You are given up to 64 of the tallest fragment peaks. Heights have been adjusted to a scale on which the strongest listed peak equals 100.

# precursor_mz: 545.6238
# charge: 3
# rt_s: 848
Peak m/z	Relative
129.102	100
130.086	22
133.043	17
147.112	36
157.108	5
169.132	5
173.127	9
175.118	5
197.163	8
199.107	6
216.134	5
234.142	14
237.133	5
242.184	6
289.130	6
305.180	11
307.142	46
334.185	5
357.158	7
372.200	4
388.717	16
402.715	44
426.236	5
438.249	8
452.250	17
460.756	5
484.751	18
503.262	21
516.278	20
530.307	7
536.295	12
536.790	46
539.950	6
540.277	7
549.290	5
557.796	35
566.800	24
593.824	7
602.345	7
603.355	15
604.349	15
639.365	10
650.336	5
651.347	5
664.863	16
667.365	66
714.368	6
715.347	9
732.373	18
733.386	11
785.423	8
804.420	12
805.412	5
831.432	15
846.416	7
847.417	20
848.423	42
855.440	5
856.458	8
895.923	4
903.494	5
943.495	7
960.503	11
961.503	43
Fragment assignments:
  147.112 y1
  307.142 y2
  503.262 y4
  732.373 y6
  831.432 y7
  484.751 y8(2+)
  530.307 b4
  667.365 b5
  334.185 b5(2+)
  804.420 b6
  402.715 b6(2+)
  903.494 b7
  452.250 b7(2+)
  516.278 b8(2+)
  566.800 b9(2+)
  664.863 b11(2+)
  129.102 y1-H2O
  130.086 y1-NH3
  289.130 y2-H2O
  715.347 y6-NH3
  237.133 b2-NH3
  650.336 b5-NH3
  557.796 b9-H2O(2+)
  639.365 a5
  539.950 prec-NH3(3+)
  199.107 int(TP)
  357.158 int(PVC[Carbamidomethyl])
  133.043 imm C(cam)
Peptide call: RPYIHHVQTPVC[Carbamidomethyl]K, 99%
Chemical formula: C73H115N23O18S
Monoisotopic mass: 1633.8511 Da
Error: -0.9 ppm
Bonds covered: 8 of 12
Protein: Vitellogenin-6 (vit-6, P18948)
Protein positions: 221-233
Protein's organism: Caenorhabditis elegans

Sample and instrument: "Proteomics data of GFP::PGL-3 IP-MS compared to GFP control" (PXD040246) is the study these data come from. organism=Caenorhabditis elegans. The protease here was trypsin. Measured on Orbitrap Exploris 480 (HCD).